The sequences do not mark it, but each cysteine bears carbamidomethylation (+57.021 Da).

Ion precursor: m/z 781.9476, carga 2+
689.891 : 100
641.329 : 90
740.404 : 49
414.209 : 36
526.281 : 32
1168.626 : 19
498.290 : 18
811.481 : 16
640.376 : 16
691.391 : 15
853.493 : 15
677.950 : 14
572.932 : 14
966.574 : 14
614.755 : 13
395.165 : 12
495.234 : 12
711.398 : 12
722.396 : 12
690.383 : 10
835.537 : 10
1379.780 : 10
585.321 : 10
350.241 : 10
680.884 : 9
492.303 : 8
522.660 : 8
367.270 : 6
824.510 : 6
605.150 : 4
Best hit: LAPLSDILVGQAHTK (confidence 90%)
Mods: none | Precursor error: -1.4 ppm | Share of listed intensity explained: 51% | Backbone bonds with an ion: 6 of 14 | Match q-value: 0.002 | From protein: NADPH-dependent FMN reductase family protein (CCNA_01605, A0A0H3C714) | Position in protein: 135-149 | Precursor neutral mass: 1561.881 Da | Residues the ladder does not order: L1-A2, P3-L4, S5-D6, G10-K15
Peak annotations:
* 641.329 = y6+
* 740.404 = y7+ +V
* 853.493 = y8+ +L
* 966.574 = y9+ +I
* 1168.626 = y11+ +SD
* 689.891 = y13++ +PL
* 722.396 = y7-H2O+
* 680.884 = y13-H2O++

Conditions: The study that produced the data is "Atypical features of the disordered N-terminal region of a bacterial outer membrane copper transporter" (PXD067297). This one is from Caulobacter vibrioides NA1000. Protease: trypsin. Mass spectrometer used: timsTOF Pro.